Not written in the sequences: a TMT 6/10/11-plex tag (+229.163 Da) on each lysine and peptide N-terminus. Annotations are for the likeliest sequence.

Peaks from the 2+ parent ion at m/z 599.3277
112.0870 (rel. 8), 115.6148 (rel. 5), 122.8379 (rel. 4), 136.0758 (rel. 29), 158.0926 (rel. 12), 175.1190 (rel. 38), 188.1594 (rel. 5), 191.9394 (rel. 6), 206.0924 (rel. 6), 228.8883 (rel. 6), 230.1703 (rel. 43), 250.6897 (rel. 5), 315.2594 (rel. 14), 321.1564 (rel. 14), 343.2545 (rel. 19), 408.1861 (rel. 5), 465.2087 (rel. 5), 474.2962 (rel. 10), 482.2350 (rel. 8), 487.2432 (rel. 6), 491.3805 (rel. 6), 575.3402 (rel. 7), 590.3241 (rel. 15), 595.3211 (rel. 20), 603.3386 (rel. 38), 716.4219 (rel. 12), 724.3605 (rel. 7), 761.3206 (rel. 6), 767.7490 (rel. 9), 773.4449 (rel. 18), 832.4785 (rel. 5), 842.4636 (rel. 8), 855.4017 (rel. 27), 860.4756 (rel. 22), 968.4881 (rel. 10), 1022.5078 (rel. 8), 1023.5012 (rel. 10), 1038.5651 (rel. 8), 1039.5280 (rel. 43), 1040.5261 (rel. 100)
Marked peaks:
112.0870 → R-NH3 immonium
136.0758 → Y immonium
158.0926 → y1-NH3
175.1190 → y1
230.1703 → whole tag
315.2594 → a1
321.1564 → y2-NH3
343.2545 → b1
408.1861 → y3-NH3
465.2087 → y4-NH3
474.2962 → b2
482.2350 → y4
575.3402 → a3
590.3241 → precursor-H2O++
595.3211 → y5
603.3386 → b3
716.4219 → b4
724.3605 → y6
773.4449 → b5
832.4785 → a6
842.4636 → b6-H2O
855.4017 → y7
860.4756 → b6
Best match: LMEIGSYR (0.99)
Theoretical neutral mass: 1196.6426 Da; Matched intensity: 61%; Measured neutral mass: 1196.641 Da; Order not shown by the fragments: none

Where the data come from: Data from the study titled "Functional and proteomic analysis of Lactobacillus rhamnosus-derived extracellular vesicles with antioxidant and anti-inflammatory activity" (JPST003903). Sampled organism(s): Lacticaseibacillus rhamnosus. Recorded for this sample: strain: BS-Pro-8 (KCTC 15876BP); material: bacterial vesicles (extracellular vesicles and cell-derived vesicles, pooled); method: TMT 6-plex, nano-LC C18, Orbitrap Exploris 480; tmt channels: extracellular vesicles and cell-derived vesicles. Proteolytic enzyme: trypsin. The data were collected using HCD fragmentation.